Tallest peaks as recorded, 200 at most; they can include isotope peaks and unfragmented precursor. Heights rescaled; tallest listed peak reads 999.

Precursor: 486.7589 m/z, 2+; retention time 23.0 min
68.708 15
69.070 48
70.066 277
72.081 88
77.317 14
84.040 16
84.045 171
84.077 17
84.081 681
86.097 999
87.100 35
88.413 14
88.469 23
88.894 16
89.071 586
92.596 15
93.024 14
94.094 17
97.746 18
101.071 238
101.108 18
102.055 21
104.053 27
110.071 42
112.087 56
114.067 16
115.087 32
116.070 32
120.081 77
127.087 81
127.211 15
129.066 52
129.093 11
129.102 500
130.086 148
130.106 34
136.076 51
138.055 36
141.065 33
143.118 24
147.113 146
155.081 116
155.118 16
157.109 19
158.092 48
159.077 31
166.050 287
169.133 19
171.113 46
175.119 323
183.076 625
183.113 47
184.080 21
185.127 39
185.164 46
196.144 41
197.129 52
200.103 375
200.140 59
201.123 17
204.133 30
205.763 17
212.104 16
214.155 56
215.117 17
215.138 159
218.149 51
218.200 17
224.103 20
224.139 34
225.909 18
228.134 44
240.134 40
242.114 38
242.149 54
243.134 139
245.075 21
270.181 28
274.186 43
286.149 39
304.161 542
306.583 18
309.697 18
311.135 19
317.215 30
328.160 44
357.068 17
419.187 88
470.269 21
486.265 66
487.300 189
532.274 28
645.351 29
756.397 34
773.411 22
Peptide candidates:
#1 AQQLLDER (very strong, 99%)
PTMs: none
Formula: C40H69N13O15
Precursor mass error: -0.4 ppm
Matched intensity: 41%
Bonds covered: 6 of 7
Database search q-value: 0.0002
Organism: Priestia megaterium
Order not shown by the fragments: A1-Q2
Ions assigned: imm L/I 86.097; b2-NH3 183.076; y2 304.161; b2 200.103; y1 175.119; imm Q 101.071; imm E-H2O 84.045; y3 419.187; imm R-NH3 112.087; y1-NH3 158.092; b3 328.160; y2-H2O 286.149; imm L/I 13C 87.100; y5 645.351; y4 532.274; y6 773.411; imm E 102.055; b2-NH3 13C 184.080; b3-NH3 311.135; y1-H2O 157.109

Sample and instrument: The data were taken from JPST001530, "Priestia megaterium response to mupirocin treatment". Sample organism: Priestia megaterium NBRC 15308 = ATCC 14581. Recorded for this sample: strain: NBRC 15308 (ATCC 14581). Protease: trypsin. The measurements were made on Q Exactive.